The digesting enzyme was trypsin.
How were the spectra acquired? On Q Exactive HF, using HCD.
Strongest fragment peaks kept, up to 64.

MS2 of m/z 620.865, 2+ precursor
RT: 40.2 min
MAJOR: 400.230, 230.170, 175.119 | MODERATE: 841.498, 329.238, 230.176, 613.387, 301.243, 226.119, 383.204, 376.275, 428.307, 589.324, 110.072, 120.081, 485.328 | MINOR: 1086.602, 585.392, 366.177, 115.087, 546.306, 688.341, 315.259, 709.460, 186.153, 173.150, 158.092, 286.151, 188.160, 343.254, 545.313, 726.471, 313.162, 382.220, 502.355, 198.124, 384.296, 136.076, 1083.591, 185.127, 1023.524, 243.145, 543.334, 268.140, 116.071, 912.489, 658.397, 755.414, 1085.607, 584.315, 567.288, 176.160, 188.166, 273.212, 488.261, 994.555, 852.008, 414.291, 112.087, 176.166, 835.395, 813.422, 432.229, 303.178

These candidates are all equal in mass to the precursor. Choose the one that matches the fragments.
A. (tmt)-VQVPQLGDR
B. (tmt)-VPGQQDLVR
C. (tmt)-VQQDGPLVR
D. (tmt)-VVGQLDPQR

It is D, (tmt)-VVGQLDPQR. Matched fragment ions of the b and y series: 3 for A, 3 for B, 3 for C and 11 for D.

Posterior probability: 0.99
Explained peaks:
y1: 175.119
y2: 303.178
y3: 400.230
y7: 813.422
y8: 912.489
b1: 329.238
b2: 428.307
b3: 485.328
b4: 613.387
b5: 726.471
b6: 841.498
y1-NH3: 158.092
y2-NH3: 286.151
y3-H2O: 382.220
y3-NH3: 383.204
a1: 301.243
a4: 585.392
int PQ-CO: 198.124
int PQ: 226.119
Imm-R-NH3: 112.087
cleaved tag: 230.170